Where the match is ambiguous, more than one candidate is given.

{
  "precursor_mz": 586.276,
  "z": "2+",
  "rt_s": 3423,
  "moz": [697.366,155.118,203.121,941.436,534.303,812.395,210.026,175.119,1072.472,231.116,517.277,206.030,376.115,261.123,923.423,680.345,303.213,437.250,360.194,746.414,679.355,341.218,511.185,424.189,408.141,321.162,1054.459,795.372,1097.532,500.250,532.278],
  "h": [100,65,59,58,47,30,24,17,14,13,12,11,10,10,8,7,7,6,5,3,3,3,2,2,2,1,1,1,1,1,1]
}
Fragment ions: y1 +R at 175.119 | y3 +YV at 437.250 | y4 +P at 534.303 | y5 +Y at 697.366 | y6 +D at 812.395 | y7 +E at 941.436 | y8 +M at 1072.472 | b2 +VM at 231.116 | y4-NH3 at 517.277 | y5-NH3 at 680.345 | y6-NH3 at 795.372 | y7-H2O at 923.423 | y8-H2O at 1054.459 | a2 at 203.121 | internal YP at 261.123 | internal PYV at 360.194 | internal MED at 376.115 | internal EDY at 408.141 | internal YPY at 424.189
Top candidate: VMEDYPYVR
Assignment confidence: 0.99
PTMs: none; Share of listed intensity explained: 76%; Backbone bonds with an ion: 7 of 8; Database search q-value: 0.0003; Organism: Salmo salar; Precursor neutral mass: 1170.537 Da

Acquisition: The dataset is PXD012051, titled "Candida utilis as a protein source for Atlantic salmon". The sample under study is from Salmo salar. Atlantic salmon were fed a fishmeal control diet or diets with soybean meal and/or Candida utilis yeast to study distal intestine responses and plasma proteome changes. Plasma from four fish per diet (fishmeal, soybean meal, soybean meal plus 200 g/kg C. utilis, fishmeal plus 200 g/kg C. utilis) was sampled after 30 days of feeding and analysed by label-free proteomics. Sample details: material: blood plasma. Proteins were proteolysed with trypsin. Instrument of acquisition: Q Exactive.